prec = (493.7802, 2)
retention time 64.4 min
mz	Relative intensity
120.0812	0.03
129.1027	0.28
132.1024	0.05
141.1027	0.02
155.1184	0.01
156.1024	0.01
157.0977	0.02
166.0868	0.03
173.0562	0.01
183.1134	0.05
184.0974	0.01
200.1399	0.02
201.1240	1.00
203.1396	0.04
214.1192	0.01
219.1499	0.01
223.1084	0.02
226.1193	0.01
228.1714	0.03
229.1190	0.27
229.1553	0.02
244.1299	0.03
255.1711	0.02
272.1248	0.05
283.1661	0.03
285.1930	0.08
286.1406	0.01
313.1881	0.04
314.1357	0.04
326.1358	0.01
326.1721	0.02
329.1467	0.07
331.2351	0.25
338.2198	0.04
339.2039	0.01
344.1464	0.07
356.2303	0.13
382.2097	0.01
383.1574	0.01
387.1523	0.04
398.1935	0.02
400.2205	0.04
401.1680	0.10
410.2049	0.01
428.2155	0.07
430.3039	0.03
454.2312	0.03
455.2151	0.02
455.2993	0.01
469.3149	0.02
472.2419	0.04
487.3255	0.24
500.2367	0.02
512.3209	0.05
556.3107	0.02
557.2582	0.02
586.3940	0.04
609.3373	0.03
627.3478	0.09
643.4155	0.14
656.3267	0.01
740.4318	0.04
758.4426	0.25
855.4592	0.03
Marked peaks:
* 201.12 = a2
* 129.10 = int. GV-28
* 229.12 = b2
* 331.24 = y3
* 758.44 = y8
* 487.33 = y5
* 643.42 = y7
* 356.23 = int. GVKA
* 401.17 = b4
* 285.19 = int. GVK
* 344.15 = b3
* 329.15 = int. DGVG
* 132.10 = y1
* 272.12 = int. DGV
* 586.39 = y6
* 472.24 = a5
* 313.19 = int. GVGV
* 203.14 = y2
* 740.43 = y8-18
* 430.30 = y4
* 228.17 = int. VK
* 855.46 = b9
* 500.24 = b5
* 200.14 = int. KA
* 557.26 = b6
* 157.10 = int. GV
* 326.14 = b3-18
* 214.12 = int. GVG
* 656.33 = b7
* 383.16 = b4-18
* 286.14 = int. LDG
* 173.06 = int. DG
Peptide: DLDGVGVKAL
How sure: almost certain
Elemental formula: C43H75N11O15
Calculated mass: 985.5444 Da
Precursor mass error: +1.5 ppm
Backbone bonds with an ion: 8 of 9
Source protein: Pro-epidermal growth factor (EGF, P01133)
Location: 186-195
Peptide ends: one end was not made by the enzyme
Residues the ladder does not order: D1-L2

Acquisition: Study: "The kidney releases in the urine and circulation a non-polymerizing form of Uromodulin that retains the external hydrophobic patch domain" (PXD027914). The sample originates from Homo sapiens. Sample conditions: method: Orbitrap Fusion Lumos, chymotrypsin digest, EThcD. Digestion was done with chymotrypsin. Method used for fragmentation: HCD.